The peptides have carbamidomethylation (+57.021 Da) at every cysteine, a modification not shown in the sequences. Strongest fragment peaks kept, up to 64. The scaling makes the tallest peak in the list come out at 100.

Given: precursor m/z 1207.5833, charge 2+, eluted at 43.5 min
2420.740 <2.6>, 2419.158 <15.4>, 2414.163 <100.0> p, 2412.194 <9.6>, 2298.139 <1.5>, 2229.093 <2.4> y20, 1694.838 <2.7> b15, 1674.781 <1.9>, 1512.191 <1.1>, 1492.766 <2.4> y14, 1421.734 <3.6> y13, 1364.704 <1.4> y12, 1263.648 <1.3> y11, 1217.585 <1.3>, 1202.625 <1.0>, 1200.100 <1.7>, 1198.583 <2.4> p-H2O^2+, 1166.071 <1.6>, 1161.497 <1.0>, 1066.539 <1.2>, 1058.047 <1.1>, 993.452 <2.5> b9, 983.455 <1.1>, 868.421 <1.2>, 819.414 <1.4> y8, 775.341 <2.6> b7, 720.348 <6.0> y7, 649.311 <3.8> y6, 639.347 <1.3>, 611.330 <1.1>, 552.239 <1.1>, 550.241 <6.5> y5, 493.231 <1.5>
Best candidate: ANFDAQQFAGTW[+31.9898]LLVAVGSACR
Probability: 40%
Other contenders: -
Observed mass: 2413.152 Da

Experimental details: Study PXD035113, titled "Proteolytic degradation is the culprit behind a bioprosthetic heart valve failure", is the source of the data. organism=Homo sapiens. The digestion used trypsin. The instrument in this experiment was maXis.